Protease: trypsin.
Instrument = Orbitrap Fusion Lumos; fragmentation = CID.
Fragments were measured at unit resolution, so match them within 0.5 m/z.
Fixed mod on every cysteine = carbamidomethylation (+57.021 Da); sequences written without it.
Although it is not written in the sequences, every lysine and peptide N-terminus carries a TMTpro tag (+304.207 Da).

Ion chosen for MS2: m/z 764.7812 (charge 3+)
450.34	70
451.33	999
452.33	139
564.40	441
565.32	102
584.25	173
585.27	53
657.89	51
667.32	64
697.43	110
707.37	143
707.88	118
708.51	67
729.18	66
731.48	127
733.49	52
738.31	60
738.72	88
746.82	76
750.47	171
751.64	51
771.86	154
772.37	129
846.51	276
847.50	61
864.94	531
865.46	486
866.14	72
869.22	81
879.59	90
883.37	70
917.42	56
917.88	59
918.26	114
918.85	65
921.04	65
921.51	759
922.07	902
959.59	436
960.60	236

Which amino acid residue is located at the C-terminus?
Lysine, i.e. K.

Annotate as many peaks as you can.
451.33 is y1, 564.40 is y2, 750.47 is y3, 879.59 is y4, 667.32 is y8^2, 846.51 is b5, 959.59 is b6, 657.89 is b9^2, 707.37 is b10^2, 864.94 is b12^2, 921.51 is b13^2, 584.25 is b8-H2O^2, 452.33 is y1 13C, 565.32 is y2 13C, 751.64 is y3 13C, 847.50 is b5 13C

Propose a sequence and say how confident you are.
- TDVLILPEEVEWIK, 0.99

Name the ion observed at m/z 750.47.
m/z 750.47 is due to y3, that is, the last 3 residues (WIK), charge 1+.

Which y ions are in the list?
y1, y2, y3, y4 and y8.

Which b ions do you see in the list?
b5, b6, b9, b10, b12 and b13.

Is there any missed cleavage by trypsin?
No, none.